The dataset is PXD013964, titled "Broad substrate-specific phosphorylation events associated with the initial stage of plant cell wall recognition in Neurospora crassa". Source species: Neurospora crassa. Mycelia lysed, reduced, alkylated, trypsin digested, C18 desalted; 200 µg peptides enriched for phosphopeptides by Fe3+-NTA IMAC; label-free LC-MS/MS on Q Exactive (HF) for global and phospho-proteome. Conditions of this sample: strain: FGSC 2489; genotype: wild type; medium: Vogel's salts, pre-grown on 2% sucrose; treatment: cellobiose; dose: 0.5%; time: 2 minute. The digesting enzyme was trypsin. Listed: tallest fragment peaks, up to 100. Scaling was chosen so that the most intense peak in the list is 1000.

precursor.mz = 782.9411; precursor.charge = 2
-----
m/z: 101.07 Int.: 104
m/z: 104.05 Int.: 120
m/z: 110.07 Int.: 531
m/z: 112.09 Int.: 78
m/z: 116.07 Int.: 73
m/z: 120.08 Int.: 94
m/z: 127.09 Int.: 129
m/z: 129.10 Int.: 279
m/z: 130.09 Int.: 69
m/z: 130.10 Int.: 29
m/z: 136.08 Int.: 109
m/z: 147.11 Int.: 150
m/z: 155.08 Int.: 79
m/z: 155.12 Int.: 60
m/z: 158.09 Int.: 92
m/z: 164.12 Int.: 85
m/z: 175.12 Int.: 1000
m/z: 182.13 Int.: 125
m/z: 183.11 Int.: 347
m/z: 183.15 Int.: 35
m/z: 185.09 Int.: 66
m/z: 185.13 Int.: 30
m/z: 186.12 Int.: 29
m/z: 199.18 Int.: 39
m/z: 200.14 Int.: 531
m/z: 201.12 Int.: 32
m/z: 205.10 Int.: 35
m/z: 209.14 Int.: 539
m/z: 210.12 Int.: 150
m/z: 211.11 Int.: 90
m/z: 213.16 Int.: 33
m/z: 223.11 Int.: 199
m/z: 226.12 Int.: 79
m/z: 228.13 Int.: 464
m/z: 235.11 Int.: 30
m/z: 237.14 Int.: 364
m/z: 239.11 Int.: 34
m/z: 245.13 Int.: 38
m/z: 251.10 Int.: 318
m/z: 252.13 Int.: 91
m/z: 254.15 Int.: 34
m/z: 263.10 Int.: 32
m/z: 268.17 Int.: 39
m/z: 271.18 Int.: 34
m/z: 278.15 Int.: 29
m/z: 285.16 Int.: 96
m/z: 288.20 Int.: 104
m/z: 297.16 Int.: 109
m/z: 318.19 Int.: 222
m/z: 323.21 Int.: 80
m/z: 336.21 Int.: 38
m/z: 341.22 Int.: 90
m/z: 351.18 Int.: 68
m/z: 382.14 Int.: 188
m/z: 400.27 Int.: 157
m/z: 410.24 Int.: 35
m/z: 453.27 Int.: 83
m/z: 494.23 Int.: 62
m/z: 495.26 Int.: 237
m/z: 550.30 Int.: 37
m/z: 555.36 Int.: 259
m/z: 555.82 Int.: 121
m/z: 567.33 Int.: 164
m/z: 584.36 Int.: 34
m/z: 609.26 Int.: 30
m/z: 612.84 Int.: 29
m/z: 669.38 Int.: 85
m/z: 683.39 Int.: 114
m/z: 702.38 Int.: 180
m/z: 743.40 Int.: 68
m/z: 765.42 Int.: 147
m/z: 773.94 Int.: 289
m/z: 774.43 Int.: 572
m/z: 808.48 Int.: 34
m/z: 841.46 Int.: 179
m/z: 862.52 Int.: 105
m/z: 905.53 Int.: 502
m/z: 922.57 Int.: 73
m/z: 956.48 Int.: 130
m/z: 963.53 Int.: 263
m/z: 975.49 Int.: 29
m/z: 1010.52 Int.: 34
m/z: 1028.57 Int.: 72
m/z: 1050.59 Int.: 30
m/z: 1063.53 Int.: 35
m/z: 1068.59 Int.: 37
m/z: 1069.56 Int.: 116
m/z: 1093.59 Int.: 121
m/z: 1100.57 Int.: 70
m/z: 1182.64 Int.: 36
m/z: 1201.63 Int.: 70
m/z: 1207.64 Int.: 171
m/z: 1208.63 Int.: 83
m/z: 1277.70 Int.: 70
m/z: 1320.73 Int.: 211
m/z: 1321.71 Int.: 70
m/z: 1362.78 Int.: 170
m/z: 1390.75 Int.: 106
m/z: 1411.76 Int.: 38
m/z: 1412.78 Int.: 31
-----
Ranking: {"QVLNGMPNRPAVLR": 0.99}
Calculated monoisotopic mass: 1563.8668 Da
Precursor mass error: +0.6 ppm
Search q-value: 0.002
Taxon: Neurospora crassa
Precursor neutral mass: 1563.868 Da
Marked peaks: 175.12 y(1); 774.43 prec-NH3²⁺; 200.14 a(2); 905.53 y(8)-NH3; 228.13 b(2); 773.94 prec-H2O²⁺; 555.36 y(5); 495.26 b(5)-NH3; 1320.73 y(12)-NH3; 1207.64 y(11)-NH3; 1362.78 a(13); 210.12 b(2)-H2O; 555.82 y(10)²⁺; 1093.59 y(10)-NH3; 104.05 imm(M); 1390.75 b(13); 288.20 y(2); 101.07 a(1); 285.16 internal-LNG; 158.09 y(1)-NH3; 211.11 b(2)-NH3; 341.22 b(3); 669.38 y(12)²⁺; 453.27 y(8)-NH3²⁺; 323.21 b(3)-H2O; 112.09 imm(R-NH3); 922.57 y(8); 1277.70 b(12); 268.17 internal-PAV; 1010.52 b(9); 808.48 y(7)-NH3; 271.18 y(2)-NH3; 213.16 internal-VL; 612.84 y(11)²⁺